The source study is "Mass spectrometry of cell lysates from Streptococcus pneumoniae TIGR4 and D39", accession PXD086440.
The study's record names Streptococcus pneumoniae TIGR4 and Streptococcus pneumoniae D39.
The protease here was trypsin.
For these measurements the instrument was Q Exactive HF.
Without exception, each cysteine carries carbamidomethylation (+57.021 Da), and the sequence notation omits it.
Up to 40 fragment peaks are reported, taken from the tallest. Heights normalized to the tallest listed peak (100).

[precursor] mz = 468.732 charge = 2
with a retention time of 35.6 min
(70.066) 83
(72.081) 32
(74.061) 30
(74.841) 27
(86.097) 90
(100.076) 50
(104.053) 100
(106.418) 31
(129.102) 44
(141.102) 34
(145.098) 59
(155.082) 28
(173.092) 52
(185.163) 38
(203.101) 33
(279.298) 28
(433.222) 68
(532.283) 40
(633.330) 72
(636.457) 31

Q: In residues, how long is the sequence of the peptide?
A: Residue count: 9.

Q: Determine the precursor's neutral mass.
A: 935.449 Da = 2 × (m/z − 1.00728).

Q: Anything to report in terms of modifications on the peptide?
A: No reportable modification.

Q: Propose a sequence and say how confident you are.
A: ATMTVNSGR (99%)

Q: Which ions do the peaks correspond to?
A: 104.053 -> Imm-M; 633.330 -> y6; 433.222 -> y4; 145.098 -> a2; 173.092 -> b2; 532.283 -> y5; 72.081 -> Imm-V; 74.061 -> Imm-T; 155.082 -> b2-H2O